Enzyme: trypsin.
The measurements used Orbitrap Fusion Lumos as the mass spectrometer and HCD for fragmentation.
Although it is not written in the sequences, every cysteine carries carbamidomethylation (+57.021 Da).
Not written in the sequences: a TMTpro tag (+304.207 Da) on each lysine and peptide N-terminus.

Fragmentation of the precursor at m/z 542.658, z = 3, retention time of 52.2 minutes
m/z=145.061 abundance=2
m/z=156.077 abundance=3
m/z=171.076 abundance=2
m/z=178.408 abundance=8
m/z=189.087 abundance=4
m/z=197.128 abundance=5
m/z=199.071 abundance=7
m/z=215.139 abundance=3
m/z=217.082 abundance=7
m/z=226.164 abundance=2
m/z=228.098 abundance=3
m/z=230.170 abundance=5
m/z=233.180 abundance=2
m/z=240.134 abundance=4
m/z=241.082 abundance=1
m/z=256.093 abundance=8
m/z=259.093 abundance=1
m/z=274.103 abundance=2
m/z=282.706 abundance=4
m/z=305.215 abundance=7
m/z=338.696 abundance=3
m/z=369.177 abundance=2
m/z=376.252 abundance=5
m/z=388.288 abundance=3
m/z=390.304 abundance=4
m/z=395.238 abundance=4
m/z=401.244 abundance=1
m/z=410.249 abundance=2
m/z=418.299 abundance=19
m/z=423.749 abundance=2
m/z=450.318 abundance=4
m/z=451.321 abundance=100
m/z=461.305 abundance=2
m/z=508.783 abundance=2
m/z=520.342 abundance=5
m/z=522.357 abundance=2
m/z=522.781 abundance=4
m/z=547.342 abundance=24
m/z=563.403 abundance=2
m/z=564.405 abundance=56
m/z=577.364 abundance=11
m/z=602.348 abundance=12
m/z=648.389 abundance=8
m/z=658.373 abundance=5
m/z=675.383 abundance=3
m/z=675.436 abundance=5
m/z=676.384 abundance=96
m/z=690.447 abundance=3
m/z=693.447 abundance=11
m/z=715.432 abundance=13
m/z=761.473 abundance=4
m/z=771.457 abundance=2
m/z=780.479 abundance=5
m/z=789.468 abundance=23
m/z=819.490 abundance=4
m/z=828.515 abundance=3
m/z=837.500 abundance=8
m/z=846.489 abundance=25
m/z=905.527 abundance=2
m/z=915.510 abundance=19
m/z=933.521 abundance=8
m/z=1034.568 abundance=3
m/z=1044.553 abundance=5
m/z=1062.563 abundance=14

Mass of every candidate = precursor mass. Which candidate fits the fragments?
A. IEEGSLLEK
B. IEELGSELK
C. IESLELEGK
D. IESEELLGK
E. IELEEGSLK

Candidate B. Matched b and y ions per candidate: 7 for A, 14 for B, 4 for C, 4 for D and 9 for E.

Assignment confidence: very strong
Fragment matches: GS internal 145.061 | SE-CO internal 189.087 | SE-H2O internal 199.071 | SE internal 217.082 | y1²⁺ 226.164 | EE-H2O internal 241.082 | GSE-H2O internal 256.093 | EE internal 259.093 | GSE internal 274.103 | y2²⁺ 282.706 | whole tag 305.215 | a1 390.304 | y5-H2O²⁺ 410.249 | b1 418.299 | y1 451.321 | b2 547.342 | y2 564.405 | a3 648.389 | b3-H2O 658.373 | y3-H2O 675.436 | b3 676.384 | y3 693.447 | a4 761.473 | b4-H2O 771.457 | y4 780.479 | b4 789.468 | y5-H2O 819.490 | y5 837.500 | b5 846.489 | a6 905.527 | b6-H2O 915.510 | b6 933.521 | a7 1034.568 | b7-H2O 1044.553 | b7 1062.563